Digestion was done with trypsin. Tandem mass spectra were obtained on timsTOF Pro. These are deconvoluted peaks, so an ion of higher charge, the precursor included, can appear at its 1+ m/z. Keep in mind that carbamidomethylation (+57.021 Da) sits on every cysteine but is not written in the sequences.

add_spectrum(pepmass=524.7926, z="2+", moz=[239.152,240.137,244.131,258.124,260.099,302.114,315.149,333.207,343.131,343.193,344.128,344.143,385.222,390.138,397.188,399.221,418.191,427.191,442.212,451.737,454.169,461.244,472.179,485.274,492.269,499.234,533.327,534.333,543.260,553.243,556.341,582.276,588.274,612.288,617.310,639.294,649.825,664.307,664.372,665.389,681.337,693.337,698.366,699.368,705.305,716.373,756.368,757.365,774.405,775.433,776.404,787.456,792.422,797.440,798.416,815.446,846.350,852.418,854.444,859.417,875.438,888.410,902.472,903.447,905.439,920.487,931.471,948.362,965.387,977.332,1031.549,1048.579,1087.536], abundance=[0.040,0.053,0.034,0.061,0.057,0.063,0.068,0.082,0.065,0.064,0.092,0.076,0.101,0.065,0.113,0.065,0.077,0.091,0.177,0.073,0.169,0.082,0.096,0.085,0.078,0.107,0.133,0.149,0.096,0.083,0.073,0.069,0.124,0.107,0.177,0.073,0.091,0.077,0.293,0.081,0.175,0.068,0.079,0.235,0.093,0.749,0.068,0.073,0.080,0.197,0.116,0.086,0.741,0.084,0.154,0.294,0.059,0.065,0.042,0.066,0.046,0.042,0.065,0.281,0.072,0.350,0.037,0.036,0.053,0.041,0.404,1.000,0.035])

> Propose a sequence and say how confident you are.
KQQMTVVSK
P(correct): 0.99

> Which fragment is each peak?
b2-H2O: 239.152
b2-NH3: 240.137
y3: 333.207
b3: 385.222
b7-H2O²⁺: 399.221
b8²⁺: 451.737
b4-NH3: 499.234
y5: 533.327
b5: 617.310
y6: 664.372
b6-H2O: 698.366
b6: 716.373
y7-H2O: 774.405
y7: 792.422
b7-H2O: 797.440
b7-NH3: 798.416
b7: 815.446
b8: 902.472
y8-NH3: 903.447
y8: 920.487
precursor: 1048.579

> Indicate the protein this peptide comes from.
Aminomethyltransferase, mitochondrial (Amt, Q8CFA2), residues 383 to 391.

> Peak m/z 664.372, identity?
mz=664.372; ion=y6; description=the last 6 residues (MTVVSK), charge 1+